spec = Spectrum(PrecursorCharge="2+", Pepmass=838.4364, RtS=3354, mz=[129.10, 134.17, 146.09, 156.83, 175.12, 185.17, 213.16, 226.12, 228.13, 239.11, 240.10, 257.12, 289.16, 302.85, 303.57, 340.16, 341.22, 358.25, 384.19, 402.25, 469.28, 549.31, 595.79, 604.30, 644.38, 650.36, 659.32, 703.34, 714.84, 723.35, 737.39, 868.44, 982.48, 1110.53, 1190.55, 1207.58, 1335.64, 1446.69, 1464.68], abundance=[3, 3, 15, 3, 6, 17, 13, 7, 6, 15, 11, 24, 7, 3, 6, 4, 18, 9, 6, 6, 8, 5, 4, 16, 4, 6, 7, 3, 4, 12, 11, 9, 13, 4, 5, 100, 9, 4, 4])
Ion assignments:
175.12 y1
289.16 y2
402.25 y3
549.31 y4
650.36 y5
737.39 y6
868.44 y7
982.48 y8
1110.53 y9
1207.58 y10
604.30 y10++
1335.64 y11
213.16 b2
341.22 b3
469.28 b4
1190.55 y10-NH3
595.79 y10-NH3++
659.32 y11-H2O++
1446.69 y12-NH3
723.35 y12-H2O++
185.17 a2
226.12 int QP
228.13 int VQ
257.12 int QQ
340.16 int PQN
Proposed sequence: LVQQPQNMSTFINR
Probability: 0.99
PTMs: none
Calculated monoisotopic mass: 1674.8512 Da
Source protein: 4-aminobutyrate aminotransferase, mitochondrial (ABAT, F1MFB7)
Organism: Bos taurus

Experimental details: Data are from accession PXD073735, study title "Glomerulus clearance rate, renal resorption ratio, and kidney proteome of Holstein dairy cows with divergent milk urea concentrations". Sample: Bos taurus. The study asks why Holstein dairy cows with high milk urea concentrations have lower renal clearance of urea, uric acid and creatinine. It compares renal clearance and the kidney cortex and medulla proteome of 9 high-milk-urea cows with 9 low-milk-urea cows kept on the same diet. Recorded for this sample: strain: German Holstein; material: kidney cortex and medulla; medium: total mixed ration, 15% crude protein. enzyme=trypsin. Acquired on Q Exactive HF.